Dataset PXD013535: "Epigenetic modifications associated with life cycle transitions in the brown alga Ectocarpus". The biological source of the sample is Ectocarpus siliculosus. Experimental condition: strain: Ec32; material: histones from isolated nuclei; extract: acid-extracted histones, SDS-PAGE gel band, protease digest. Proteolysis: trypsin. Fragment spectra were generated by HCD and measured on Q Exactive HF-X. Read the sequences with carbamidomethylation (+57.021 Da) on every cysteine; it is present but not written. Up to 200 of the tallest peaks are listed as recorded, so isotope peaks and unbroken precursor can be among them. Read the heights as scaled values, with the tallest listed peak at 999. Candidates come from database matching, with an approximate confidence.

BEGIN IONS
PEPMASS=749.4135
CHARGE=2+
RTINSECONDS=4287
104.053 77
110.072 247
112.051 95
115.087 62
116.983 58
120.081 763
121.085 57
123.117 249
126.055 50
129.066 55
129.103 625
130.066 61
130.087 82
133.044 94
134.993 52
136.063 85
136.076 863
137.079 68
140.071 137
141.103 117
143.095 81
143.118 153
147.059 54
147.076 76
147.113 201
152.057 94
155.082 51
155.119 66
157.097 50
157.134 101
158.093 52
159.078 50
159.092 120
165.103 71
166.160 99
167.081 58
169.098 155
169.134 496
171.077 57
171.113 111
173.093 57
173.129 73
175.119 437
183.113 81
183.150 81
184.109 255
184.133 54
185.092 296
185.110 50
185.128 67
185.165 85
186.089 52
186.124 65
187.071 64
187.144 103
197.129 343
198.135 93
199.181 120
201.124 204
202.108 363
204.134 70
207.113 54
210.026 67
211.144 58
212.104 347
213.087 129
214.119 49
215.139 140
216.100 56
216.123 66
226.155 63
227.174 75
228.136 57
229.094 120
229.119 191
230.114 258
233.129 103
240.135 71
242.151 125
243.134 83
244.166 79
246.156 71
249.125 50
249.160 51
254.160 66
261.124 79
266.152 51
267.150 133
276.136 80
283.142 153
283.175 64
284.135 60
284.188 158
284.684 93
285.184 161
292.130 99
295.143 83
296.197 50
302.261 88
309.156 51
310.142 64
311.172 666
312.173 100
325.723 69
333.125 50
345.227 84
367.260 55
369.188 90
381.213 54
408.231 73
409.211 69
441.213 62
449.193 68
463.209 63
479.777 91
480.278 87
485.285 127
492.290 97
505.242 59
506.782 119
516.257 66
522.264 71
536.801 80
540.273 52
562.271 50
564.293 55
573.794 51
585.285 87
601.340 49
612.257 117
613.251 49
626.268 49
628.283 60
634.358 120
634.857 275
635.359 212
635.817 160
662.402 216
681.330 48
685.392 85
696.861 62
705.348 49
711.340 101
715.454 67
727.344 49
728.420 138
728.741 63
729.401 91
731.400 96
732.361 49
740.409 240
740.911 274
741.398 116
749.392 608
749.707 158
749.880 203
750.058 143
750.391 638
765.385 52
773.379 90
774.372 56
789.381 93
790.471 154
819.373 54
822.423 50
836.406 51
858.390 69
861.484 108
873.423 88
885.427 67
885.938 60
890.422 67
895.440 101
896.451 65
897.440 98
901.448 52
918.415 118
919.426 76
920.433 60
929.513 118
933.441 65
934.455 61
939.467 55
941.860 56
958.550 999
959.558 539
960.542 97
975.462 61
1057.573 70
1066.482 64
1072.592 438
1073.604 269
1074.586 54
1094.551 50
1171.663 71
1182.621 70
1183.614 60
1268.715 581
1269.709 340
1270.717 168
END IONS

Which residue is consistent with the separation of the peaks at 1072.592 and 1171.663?
Gap: 99.071 | Match: valine (V) | Residue mass: 99.068

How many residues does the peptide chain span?
14 residues long.

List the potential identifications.
1. QTPVNPAQGLFGLR	almost certain

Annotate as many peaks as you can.
y9 (958.550), Imm-F (120.081), int PVN (311.172), y12 (1268.715), y9 M+1 (959.558), y10 (1072.592), y1 (175.119), b2-H2O (212.104), y12 M+1 (1269.709), y12^2 (634.857), precursor-NH3^2 (740.911), y10 M+1 (1073.604), b2 (230.114), precursor-H2O^2 (740.409), y6 (662.402), y12^2 M+1 (635.359), y12 M+2 (1270.717), int NPA (283.142), b2-NH3 (213.087), int PVN M+1 (312.173), y4 (492.290), y9^2 (479.777), y9^2 M+1 (480.278), y13^2 (685.392), y3 (345.227), y10^2 (536.801), b4-H2O (408.231), b5-H2O (522.264), y11 (1171.663), b4-NH3 (409.211), b3-NH3 (310.142), Imm-F M+1 (121.085), b5 (540.273), y1-NH3 (158.093), b3-H2O (309.156)
Probably mixed in: FFFQSLQQQVAR, charge 2, m/z 749.89; its peaks: y2 (246.156), b2 (295.143), y5 (601.340), y6 (729.401), y8 (929.513), y9 (1057.573)